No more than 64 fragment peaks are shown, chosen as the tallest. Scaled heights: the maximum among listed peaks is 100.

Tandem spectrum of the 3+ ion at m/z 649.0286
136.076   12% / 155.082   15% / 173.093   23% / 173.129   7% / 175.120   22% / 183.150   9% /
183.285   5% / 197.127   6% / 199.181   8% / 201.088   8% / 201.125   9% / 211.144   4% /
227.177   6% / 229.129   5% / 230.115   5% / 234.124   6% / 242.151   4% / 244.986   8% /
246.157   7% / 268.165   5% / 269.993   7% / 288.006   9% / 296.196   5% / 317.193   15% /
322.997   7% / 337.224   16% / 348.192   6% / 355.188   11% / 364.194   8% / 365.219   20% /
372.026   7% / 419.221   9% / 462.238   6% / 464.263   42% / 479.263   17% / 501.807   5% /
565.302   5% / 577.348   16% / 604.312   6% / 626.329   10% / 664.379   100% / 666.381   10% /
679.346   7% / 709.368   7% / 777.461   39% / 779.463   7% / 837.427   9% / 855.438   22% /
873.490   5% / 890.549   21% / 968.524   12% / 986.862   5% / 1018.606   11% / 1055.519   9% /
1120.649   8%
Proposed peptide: EAPGPINFTQLLSLFAAR (99%)
Modifications: none; Molecular formula: C90H141N23O25; Monoisotopic mass: 1944.0469 Da; Explained intensity: 67%; Bonds covered: 12 of 17; Protein: Myosin regulatory light chain (A0A9E7YWL6); Precursor neutral mass: 1944.064 Da; Residues the ladder does not order: E1-A2, P3-I6, F8-T9
Fragment assignments:
175.120,y1
246.157,y2
317.193,y3
464.263,y4
577.348,y5
664.379,y6
777.461,y7
890.549,y8
1018.606,y9
201.088,b2
565.302,b6
679.346,b7
1055.519,b10
229.129,y2-17
173.093,a2
155.082,internal-PG
173.129,internal-LS-28
183.150,internal-PI-28
199.181,internal-LL-28
201.125,internal-LS
211.144,internal-PI
227.177,internal-LL
230.115,internal-TQ
242.151,internal-QL
268.165,internal-GPI
348.192,internal-SLF
365.219,internal-PGPI
479.263,internal-PGPIN
626.329,internal-PGPINF

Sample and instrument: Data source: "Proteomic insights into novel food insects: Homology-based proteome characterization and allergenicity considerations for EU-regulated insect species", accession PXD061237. Protein digestion was performed with trypsin. Data acquired on Q Exactive HF.